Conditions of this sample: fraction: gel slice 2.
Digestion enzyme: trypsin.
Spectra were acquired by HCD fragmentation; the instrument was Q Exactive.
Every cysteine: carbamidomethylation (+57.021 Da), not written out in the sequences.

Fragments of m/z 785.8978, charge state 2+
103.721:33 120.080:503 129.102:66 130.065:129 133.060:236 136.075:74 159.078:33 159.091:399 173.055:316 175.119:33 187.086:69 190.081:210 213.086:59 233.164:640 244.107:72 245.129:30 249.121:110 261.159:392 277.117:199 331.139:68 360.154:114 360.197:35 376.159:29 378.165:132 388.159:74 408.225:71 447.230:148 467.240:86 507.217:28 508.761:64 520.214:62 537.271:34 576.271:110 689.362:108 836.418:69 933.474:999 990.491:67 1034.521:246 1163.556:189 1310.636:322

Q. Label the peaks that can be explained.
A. 175.119 = y1, 360.197 = y4, 447.230 = y5, 576.271 = y6, 689.362 = y7, 836.418 = y8, 933.474 = y9, 467.240 = y9 2+, 1034.521 = y10, 1163.556 = y11, 1310.636 = y12, 261.159 = b2, 408.225 = b3, 537.271 = b4, 508.761 = y10-H2O 2+, 233.164 = a2, 245.129 = int PF, 249.121 = int FE-CO, 277.117 = int FE, 360.154 = int FET-H2O, 378.165 = int FET, 120.080 = imm(F)

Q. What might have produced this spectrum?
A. FIFETPFIESGAGR - confident

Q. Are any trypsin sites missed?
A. Count: 0.